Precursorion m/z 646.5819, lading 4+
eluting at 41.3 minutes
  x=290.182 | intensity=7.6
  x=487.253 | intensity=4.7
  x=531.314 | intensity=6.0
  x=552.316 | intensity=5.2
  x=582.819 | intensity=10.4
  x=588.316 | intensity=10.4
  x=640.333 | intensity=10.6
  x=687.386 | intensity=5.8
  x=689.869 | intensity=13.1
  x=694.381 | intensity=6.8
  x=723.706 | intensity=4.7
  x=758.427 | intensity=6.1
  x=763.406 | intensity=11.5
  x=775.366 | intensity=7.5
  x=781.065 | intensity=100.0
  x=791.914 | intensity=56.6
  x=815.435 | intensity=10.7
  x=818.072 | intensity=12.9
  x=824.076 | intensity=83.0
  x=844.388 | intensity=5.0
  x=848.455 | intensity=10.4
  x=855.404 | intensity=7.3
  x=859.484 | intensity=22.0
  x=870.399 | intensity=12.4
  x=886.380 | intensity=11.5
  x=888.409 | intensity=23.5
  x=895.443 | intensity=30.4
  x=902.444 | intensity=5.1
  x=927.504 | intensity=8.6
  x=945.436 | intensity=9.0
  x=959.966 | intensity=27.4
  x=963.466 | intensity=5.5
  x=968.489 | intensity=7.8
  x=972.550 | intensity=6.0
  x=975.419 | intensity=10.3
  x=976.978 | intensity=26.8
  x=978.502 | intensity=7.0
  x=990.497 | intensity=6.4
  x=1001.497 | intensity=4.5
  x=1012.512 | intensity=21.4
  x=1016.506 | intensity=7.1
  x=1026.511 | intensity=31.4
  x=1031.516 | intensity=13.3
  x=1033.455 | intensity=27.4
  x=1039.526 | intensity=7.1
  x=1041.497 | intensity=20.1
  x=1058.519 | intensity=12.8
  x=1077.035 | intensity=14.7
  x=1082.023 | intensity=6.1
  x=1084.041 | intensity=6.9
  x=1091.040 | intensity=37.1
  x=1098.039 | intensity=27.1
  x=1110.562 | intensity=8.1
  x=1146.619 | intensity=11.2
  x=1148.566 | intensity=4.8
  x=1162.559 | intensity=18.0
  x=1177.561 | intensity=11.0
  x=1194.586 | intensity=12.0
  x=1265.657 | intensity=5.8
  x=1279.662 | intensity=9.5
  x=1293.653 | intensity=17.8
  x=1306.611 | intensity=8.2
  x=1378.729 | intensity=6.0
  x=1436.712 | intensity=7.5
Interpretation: LEGDRESTLGFVDLLRDDYVE(me)K
Estimated confidence: 75%
Annotated peaks:
781.065 → y20+++
824.076 → y21+++
791.914 → y13++
1098.039 → b19++
888.409 → b8
1041.497 → b10-NH3
689.869 → y11++
1058.519 → b10
870.399 → b8-H2O
763.406 → y12++
1146.619 → y9-H2O
640.333 → y10++
848.455 → y14++
582.819 → y9++
1279.662 → y10
1016.506 → b18++
1378.729 → y11
1001.497 → b9

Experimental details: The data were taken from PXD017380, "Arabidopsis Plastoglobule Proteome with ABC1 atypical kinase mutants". The sample is from Arabidopsis thaliana. Conditions of this sample: strain: Col-0; time: 2.5 weeks growth; medium: soil, 16 hour photoperiod. Enzymatic digestion was performed using trypsin. The data come from Q Exactive.